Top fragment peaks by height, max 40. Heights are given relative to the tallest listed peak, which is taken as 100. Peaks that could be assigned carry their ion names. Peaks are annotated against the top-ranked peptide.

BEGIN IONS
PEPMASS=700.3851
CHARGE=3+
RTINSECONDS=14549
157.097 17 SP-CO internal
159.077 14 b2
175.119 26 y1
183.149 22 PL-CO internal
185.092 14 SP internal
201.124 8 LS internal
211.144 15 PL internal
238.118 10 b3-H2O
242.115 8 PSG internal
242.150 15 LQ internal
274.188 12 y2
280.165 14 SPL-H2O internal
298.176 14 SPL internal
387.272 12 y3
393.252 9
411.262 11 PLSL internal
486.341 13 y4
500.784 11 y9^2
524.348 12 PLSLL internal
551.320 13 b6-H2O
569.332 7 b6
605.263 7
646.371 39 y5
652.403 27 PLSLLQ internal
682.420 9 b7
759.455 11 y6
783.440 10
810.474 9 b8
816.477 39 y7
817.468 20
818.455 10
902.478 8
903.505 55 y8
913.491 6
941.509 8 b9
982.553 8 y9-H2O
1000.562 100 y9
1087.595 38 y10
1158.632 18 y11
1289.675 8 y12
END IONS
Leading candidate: ASPLSLLQMASPSGLC[Carbamidomethyl]VLVR, 99%
Mods: carbamidomethylation on C16
Elemental formula: C91H159N25O27S2
Bond coverage: 15 of 19
Observed mass: 2098.133 Da

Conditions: Source organism: Homo sapiens. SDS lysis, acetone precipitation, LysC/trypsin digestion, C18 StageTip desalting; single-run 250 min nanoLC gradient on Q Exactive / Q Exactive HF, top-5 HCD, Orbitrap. Sample details: material: cell line; strain: OVCAR3. Enzyme: trypsin. MS/MS fragmentation: HCD.